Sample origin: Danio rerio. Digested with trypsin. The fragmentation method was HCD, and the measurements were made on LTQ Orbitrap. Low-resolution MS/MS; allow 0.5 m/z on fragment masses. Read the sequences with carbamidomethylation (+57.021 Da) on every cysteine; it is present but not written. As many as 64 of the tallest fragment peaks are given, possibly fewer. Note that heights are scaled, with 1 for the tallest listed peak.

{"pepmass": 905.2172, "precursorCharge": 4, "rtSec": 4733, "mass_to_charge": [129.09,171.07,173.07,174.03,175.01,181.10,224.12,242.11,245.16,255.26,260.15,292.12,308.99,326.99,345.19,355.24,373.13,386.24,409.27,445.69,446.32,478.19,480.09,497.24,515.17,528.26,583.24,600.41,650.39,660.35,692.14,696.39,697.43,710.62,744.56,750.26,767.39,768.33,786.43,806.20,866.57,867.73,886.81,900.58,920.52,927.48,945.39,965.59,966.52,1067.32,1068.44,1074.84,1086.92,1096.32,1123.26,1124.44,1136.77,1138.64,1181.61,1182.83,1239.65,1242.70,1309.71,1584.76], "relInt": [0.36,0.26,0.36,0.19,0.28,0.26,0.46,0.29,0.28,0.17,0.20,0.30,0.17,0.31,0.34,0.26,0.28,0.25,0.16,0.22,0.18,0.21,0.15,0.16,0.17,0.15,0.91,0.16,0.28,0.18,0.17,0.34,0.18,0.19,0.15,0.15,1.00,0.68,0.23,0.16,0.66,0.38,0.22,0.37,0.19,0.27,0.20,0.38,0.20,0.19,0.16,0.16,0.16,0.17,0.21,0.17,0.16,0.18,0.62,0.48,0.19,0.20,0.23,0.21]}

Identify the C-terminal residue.
R = arginine.

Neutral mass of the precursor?
A neutral mass of 3616.840 Da follows from (m/z − 1.00728) × 4.

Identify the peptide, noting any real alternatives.
ATSIVKWISKQQNCQGGFSSTQDTVVALHALSR [confident, 99%]

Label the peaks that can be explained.
173.07 is b2 | 175.01 is y1 | 224.12 is y4++ | 242.11 is b3-H2O | 245.16 is y2-NH3 | 260.15 is b3 | 292.12 is y5++ | 345.19 is a4 | 355.24 is b4-H2O | 373.13 is b4 | 446.32 is y4 | 583.24 is y5 | 600.41 is b6 | 696.39 is y6 | 697.43 is y6 isotope | 767.39 is y7 | 786.43 is b7 | 866.57 is y8 or y16++ | 900.58 is prec-H2O++++ | 965.59 is y9 | 966.52 is y9 isotope | 1067.32 is y20++ | 1181.61 is y11 | 1242.70 is b11 | 1309.71 is y12 | 1584.76 is y15

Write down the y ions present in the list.
y1, y4, y5, y6, y7, y9, y11, y12, y15 and y20.

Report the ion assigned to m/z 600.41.
m/z 600.41 is due to b6, that is, the first 6 residues (ATSIVK), charge 1+.

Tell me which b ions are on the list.
b2, b3, b4, b6, b7 and b11.

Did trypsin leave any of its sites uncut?
The count is 2, after K6 and K10.